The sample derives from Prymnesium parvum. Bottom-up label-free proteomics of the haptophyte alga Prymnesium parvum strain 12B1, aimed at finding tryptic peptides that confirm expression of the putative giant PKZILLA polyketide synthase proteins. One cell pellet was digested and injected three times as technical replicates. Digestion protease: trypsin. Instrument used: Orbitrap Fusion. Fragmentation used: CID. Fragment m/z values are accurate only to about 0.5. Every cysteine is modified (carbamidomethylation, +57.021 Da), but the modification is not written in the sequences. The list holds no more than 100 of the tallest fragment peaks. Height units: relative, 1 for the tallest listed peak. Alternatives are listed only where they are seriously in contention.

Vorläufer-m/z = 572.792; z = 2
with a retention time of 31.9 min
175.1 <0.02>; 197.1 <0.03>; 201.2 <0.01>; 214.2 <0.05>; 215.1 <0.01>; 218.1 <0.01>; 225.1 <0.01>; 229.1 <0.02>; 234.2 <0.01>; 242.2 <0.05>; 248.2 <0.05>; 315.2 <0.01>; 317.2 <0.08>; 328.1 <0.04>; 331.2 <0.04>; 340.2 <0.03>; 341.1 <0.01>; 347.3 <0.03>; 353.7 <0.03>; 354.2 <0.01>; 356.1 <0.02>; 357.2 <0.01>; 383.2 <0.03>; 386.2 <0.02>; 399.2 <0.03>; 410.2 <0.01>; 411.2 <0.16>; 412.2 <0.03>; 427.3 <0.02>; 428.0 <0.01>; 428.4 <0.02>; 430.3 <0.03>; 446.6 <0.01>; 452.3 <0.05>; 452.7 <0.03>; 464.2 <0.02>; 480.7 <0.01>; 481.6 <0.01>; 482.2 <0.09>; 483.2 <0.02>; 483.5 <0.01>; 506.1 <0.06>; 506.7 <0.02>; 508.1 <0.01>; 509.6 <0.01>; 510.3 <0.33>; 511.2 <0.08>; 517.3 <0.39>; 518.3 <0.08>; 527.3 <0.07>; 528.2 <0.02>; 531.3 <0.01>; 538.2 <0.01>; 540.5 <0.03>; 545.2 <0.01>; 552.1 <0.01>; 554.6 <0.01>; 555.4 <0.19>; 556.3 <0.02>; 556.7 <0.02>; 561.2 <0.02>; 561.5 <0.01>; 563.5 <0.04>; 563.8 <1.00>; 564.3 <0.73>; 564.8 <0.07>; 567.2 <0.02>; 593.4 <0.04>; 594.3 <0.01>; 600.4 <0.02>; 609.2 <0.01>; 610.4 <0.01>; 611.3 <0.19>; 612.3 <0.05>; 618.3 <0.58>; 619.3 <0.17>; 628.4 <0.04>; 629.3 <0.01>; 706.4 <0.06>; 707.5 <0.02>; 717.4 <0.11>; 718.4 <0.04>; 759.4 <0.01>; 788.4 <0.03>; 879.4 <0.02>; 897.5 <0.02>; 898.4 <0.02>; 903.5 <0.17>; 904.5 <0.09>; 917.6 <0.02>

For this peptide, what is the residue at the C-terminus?
Lysine [K].

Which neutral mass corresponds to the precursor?
1143.569 Da; that is (m/z − 1.00728) times 2.

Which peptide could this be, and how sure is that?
{"QIDAVTPGDTK": "firm, 99%"}

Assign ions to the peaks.
214.2 a2; 242.2 b2; 248.2 y2; 340.2 b3-NH3; 411.2 b4-NH3; 412.2 b4-NH3 isotope; 452.3 y9(2+); 510.3 b5-NH3; 511.2 b5-NH3 isotope; 517.3 y5; 518.3 y5 isotope; 527.3 b5; 528.2 b5 isotope; 563.8 prec-H2O(2+); 611.3 b6-NH3; 612.3 b6-NH3 isotope; 618.3 y6; 619.3 y6 isotope; 628.4 b6; 629.3 b6 isotope; 717.4 y7; 718.4 y7 isotope; 788.4 y8; 897.5 b9; 898.4 b9 isotope; 903.5 y9; 904.5 y9 isotope

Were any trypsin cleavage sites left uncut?
None were missed.